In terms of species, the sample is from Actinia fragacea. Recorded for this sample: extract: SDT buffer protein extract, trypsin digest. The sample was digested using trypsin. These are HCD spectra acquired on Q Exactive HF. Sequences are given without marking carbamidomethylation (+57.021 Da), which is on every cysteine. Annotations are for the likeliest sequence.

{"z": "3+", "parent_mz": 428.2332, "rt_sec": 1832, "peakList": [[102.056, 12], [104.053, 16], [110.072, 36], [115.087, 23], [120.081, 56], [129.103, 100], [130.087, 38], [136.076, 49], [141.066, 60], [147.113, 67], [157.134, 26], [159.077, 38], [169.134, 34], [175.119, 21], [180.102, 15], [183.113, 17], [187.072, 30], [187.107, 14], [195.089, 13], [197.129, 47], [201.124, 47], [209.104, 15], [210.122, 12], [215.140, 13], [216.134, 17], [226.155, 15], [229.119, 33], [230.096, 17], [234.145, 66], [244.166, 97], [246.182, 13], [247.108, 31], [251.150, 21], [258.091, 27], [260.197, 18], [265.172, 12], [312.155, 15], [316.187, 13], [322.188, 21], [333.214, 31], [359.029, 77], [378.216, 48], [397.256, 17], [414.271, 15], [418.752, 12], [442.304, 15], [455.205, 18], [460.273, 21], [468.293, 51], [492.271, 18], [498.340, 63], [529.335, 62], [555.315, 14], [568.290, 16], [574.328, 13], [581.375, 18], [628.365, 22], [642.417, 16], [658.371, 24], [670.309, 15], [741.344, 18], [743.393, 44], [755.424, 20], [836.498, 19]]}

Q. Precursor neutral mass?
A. Evaluating 3 × (m/z − 1.00728) gives 1281.678 Da.

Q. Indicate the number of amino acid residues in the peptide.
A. 12 residues long.

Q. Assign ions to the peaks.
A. y1 147.113 | y2 234.145 | y3 333.214 | y5 529.335 | y5^2 265.172 | y6 642.417 | y8 836.498 | y8^2 418.752 | y9^2 492.271 | b2 187.072 | y1-H2O 129.103 | y1-NH3 130.087 | y2-H2O 216.134 | y3-NH3 316.187 | y4-H2O 414.271 | y9-CH4SO^2 460.273 | a2 159.077 | internal-LM(+15.99)GH 455.205 | immonium M 104.053 | immonium H 110.072

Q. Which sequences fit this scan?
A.
1. ADLM(+15.99)GHLPVVSK (99%)

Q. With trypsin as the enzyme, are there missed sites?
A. No, none.

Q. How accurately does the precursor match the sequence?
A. The theoretical value, m/z 428.2323, yields a relative error of +2.1 ppm.